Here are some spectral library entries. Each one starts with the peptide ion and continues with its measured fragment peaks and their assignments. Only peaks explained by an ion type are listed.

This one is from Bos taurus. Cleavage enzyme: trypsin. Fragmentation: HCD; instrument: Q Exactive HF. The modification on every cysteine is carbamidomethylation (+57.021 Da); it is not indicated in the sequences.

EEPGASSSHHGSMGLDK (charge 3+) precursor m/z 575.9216
147.113 <48%> <y1+>
155.082 <42%> <internal PG>
226.119 <31%> <internal PGA>
231.098 <100%> <a2+>
241.082 <55%> <b2-H2O+>
244.130 <6%> <y2-H2O+>
259.093 <43%> <b2+>
262.140 <38%> <y2+>
313.151 <8%> <internal PGAS>
338.135 <6%> <b3-H2O+>
395.156 <13%> <b4-H2O+>
422.702 <20%> <y8++>
432.247 <13%> <y4+>
489.894 <93%> <y15+++>
563.288 <7%> <y5+>
578.269 <8%> <y11++>
613.274 <4%> <y12-NH3++>
621.778 <26%> <y12++>
650.320 <8%> <y6+>
657.301 <15%> <y13++>
676.808 <6%> <y14-H2O++>
685.810 <67%> <y14++>
707.341 <61%> <y7+>
725.329 <10%> <y15-H2O++>
734.336 <72%> <y15++>
844.397 <32%> <y8+>
Probability correct: 0.99